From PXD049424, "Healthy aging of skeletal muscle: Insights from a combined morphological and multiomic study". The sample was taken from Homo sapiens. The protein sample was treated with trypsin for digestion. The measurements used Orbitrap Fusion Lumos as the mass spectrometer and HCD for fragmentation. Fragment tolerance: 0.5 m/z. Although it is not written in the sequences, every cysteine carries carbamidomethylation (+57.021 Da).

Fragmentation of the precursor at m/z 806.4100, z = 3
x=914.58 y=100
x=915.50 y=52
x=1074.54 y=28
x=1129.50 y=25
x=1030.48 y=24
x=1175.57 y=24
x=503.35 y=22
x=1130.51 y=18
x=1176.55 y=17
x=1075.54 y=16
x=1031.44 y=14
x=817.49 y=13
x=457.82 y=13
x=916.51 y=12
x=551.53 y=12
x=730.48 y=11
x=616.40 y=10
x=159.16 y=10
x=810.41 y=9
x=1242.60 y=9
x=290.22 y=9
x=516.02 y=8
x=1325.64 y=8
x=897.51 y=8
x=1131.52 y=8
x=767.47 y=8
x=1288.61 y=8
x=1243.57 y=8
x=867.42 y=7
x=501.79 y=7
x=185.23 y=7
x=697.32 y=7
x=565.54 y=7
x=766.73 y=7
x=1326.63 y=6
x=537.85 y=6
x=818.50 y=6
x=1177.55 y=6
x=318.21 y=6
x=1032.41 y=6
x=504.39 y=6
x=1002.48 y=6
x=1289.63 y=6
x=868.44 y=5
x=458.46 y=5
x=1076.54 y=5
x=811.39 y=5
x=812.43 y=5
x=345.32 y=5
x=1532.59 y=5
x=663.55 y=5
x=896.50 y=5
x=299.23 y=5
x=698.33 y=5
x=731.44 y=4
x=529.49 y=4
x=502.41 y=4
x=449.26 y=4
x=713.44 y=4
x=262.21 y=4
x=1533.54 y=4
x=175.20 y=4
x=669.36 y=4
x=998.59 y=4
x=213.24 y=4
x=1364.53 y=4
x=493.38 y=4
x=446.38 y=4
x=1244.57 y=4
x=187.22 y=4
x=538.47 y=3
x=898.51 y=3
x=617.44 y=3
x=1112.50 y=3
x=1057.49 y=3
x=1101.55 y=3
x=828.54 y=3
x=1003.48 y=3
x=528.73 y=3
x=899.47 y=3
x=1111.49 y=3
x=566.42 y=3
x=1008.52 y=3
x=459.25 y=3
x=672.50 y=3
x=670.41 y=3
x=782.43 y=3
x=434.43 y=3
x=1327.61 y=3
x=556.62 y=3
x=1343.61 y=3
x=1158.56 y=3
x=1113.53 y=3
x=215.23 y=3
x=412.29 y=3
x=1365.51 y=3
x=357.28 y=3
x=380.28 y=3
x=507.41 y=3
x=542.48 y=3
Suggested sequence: MWNQHLGYVLTCPSNLGTGLR
How sure: very likely, 90%
Also possible: none close
Molecular formula: C106H165N31O30S2; Backbone bonds with an ion: 16 of 20; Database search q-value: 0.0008; Protein match: Creatine kinase M-type (CKM, P06732); Residues: 272-292; Species: Homo sapiens; Specificity: one end was not made by the enzyme; Residues whose order the peaks leave open: M1-W2, N3-H5, G19-L20
Peak labels: 175.20 [y1], 345.32 [y3], 446.38 [y4], 503.35 [y5], 616.40 [y6], 730.48 [y7], 817.49 [y8], 914.58 [y9], 457.82 [y9 2+], 1074.54 [y10], 537.85 [y10 2+], 1175.57 [y11], 1288.61 [y12], 318.21 [b2], 697.32 [b5], 810.41 [b6], 867.42 [b7], 1030.48 [b8], 516.02 [b8 2+], 1129.50 [b9], 1242.60 [b10], 1343.61 [b11], 672.50 [b11 2+], 713.44 [y7-NH3], 896.50 [y9-H2O], 897.51 [y9-NH3], 1111.49 [b9-H2O], 1112.50 [b9-NH3], 1325.64 [b11-H2O], 290.22 [a2], 669.36 [a5], 782.43 [a6], 159.16 [imm. W], 504.39 [y5 isotope], 617.44 [y6 isotope], 731.44 [y7 isotope], 811.39 [b6 isotope], 818.50 [y8 isotope], 898.51 [y9-NH3 isotope], 915.50 [y9 isotope], 1031.44 [b8 isotope], 1075.54 [y10 isotope], 1113.53 [b9-NH3 isotope], 1130.51 [b9 isotope], 1176.55 [y11 isotope], 1243.57 [b10 isotope], 1289.63 [y12 isotope]